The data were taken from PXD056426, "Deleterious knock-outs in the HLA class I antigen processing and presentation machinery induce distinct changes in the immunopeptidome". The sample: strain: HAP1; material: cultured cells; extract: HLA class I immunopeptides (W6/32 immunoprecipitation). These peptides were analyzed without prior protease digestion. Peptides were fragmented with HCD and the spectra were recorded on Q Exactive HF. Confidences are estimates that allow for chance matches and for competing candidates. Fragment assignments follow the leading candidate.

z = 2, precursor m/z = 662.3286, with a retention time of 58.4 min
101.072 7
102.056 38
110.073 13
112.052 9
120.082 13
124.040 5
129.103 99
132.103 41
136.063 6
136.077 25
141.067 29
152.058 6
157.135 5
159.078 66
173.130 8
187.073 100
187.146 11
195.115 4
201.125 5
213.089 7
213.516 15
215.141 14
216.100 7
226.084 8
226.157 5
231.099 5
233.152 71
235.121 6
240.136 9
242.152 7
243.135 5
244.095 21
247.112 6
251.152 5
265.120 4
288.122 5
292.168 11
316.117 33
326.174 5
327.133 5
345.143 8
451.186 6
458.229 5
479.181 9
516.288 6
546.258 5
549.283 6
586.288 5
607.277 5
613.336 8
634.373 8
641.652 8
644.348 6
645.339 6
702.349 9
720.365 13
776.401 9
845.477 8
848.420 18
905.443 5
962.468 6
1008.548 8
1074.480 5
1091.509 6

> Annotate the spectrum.
132.103 is y1; 233.152 is y2; 845.477 is y7; 1008.548 is y8; 187.073 is b2; 316.117 is b3; 479.181 is b4; 607.277 is b5; 720.365 is b6; 848.420 is b7; 962.468 is b8; 1091.509 is b9; 546.258 is b9++; 215.141 is y2-H2O; 458.229 is y4-H2O; 586.288 is y5-H2O; 702.349 is b6-H2O; 1074.480 is b9-NH3; 159.078 is a2; 288.122 is a3; 451.186 is a4; 213.089 is int. ET-H2O; 216.100 is int. NE-CO; 226.084 is int. NE-H2O; 231.099 is int. ET; 242.152 is int. LQ; 244.095 is int. NE; 292.168 is int. YK; 327.133 is int. NET-H2O; 345.143 is int. NET; 101.072 is immonium Q; 102.056 is immonium E; 136.077 is immonium Y

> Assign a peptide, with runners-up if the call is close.
GEEYKLQNETL, good, 90%